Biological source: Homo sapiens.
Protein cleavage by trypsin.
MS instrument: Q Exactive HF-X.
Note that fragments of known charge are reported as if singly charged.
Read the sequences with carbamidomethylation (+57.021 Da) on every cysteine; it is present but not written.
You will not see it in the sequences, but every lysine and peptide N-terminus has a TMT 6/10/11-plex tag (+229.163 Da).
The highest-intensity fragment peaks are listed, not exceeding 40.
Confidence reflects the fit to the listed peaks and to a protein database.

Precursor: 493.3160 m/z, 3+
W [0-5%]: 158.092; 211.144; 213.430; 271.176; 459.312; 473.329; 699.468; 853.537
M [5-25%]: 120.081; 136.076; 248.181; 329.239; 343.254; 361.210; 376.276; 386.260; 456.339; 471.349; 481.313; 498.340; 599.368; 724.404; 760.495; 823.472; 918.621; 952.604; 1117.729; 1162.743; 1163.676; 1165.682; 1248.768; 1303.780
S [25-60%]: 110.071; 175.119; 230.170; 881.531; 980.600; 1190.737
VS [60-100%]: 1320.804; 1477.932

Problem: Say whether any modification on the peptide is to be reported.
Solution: No modifications to list.

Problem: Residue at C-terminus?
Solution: R, that is, arginine.

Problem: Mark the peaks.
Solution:
175.119: y1 +R
498.340: y4 +PLI
1117.729: y7 +YKV
361.210: b1 +M
881.531: b3 +YK
980.600: b4 +V
1190.737: b6 +PL
158.092: y1-NH3
271.176: y2-NH3
481.313: y4-NH3
853.537: a3
952.604: a4
1162.743: a6
1477.932: precursor
136.076: Imm-Y
230.170: cleaved tag

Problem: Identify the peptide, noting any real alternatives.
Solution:
- MYKVPLIR	99%

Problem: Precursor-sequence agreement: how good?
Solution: The error is +0.4 ppm, given a calculated m/z of 493.3158.

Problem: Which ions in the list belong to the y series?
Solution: y1, y4 and y7.

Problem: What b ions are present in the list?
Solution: b1, b3, b4 and b6.

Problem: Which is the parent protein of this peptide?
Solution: Pepsin A-4 (PGA4, P0DJD7), residues 17 to 24 (shared; other genes: 2).